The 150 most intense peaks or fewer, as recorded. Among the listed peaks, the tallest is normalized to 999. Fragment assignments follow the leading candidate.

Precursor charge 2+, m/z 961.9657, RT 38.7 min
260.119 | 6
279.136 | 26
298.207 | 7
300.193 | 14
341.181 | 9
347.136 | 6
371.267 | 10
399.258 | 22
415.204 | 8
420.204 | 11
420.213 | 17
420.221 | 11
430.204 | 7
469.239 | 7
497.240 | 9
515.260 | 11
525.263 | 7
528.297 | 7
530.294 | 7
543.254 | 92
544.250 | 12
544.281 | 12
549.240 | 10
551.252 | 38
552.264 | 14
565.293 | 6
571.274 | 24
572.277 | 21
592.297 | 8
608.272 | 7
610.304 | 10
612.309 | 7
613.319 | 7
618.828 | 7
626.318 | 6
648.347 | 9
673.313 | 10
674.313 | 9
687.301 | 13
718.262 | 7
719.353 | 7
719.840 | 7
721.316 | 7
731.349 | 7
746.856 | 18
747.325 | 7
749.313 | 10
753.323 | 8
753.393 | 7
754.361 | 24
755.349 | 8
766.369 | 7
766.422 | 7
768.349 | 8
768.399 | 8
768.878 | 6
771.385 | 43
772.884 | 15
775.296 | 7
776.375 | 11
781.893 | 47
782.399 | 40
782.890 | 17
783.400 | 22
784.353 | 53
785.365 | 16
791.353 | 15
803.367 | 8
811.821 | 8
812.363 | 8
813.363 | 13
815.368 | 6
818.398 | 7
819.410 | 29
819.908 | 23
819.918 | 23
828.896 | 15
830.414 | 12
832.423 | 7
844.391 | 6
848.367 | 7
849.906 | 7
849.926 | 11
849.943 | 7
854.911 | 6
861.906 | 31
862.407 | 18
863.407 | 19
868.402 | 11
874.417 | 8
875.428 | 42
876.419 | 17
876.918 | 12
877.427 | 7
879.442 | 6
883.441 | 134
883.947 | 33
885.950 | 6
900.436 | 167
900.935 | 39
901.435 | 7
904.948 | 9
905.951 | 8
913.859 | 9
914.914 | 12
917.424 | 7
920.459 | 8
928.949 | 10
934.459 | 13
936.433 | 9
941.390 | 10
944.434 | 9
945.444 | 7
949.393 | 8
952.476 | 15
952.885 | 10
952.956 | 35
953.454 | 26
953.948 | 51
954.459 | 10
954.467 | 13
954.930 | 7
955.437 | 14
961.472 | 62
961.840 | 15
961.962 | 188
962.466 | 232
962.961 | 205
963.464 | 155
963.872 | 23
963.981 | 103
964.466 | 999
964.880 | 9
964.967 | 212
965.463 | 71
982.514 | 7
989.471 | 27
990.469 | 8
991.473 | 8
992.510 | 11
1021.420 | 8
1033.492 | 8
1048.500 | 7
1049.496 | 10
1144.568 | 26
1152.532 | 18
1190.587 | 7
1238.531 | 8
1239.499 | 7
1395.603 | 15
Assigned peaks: {"420.213": "y4", "551.252": "y5 +M", "875.428": "y8 +PNI", "989.471": "y9 +N", "1152.532": "y10 +Y", "1395.603": "y12 +NE", "812.363": "y14^2 +VE", "861.906": "y15^2 +V", "300.193": "b3 +TVV", "399.258": "b4 +V", "528.297": "b5 +E", "771.385": "b7 +NE", "934.459": "b8 +Y", "1048.500": "b9 +N", "803.367": "y14-H2O^2", "754.361": "b7-NH3", "917.424": "b8-NH3", "371.267": "a4", "952.956": "prec-H2O^2", "961.962": "prec^2", "862.407": "y15^2 isotope", "953.454": "prec-H2O^2 isotope", "953.948": "prec-H2O^2 2nd isotope", "962.466": "prec^2 isotope", "962.961": "prec^2 2nd isotope", "963.464": "prec^2 3rd isotope", "990.469": "y9 isotope", "991.473": "y9 2nd isotope"}
Leading candidate: TVVVENEYNPNIMDASK
Est. probability: 90%
Modifications: none
Calculated mass: 1921.9091 Da
Share of listed intensity explained: 29%
Neutral mass: 1921.917 Da

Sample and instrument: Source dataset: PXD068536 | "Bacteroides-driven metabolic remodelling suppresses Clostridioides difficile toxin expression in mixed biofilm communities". Sample species: Phocaeicola dorei CL02T00C15. Peptides were produced with trypsin as the protease. MS used: timsTOF Pro.